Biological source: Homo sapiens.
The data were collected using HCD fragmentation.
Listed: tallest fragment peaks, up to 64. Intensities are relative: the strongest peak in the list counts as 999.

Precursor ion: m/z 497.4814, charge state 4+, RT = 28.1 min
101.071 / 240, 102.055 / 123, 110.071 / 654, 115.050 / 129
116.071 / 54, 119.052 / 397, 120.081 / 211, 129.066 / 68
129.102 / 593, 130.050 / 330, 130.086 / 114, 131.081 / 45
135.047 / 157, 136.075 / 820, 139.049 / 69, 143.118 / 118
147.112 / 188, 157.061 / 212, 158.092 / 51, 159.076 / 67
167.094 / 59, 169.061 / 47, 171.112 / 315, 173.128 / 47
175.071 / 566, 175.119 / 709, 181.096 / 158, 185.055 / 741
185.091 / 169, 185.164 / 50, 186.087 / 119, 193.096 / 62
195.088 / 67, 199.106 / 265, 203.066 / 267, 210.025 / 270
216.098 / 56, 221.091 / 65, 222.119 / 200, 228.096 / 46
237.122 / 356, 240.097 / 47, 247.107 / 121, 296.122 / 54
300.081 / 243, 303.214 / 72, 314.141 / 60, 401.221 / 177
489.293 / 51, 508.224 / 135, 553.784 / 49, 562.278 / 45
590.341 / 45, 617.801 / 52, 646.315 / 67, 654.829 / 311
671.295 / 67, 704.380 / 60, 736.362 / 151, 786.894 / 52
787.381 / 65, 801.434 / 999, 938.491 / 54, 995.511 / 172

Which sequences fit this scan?
DSDPTYGQQGHPNTWKR
Conf.: 99%

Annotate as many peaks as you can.
| m/z | ion |
|---|---|
| 101.07 | Q immonium |
| 110.07 | H immonium |
| 136.08 | Y immonium |
| 158.09 | y1-NH3 |
| 167.09 | GH-CO internal |
| 171.11 | PT-CO internal |
| 175.07 | a2 |
| 175.12 | y1 |
| 181.10 | PT-H2O internal |
| 185.06 | b2-H2O |
| 186.09 | GQ internal |
| 193.10 | YG-CO internal |
| 195.09 | GH internal |
| 199.11 | PT internal |
| 203.07 | b2 |
| 216.10 | NT internal |
| 221.09 | YG internal |
| 300.08 | b3-H2O |
| 303.21 | y2 |
| 401.22 | y6^2 |
| 489.29 | y3 |
| 590.34 | y4 |
| 617.80 | y10-NH3^2 |
| 646.32 | y11-NH3^2 |
| 654.83 | y11^2 |
| 704.38 | y5 |
| 736.36 | y12^2 |
| 786.89 | y13^2 |
| 801.43 | y6 |
| 938.49 | y7 |
| 995.51 | y8 |

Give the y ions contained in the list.
y1, y2, y3, y4, y5, y6, y7, y8, y11, y12 and y13.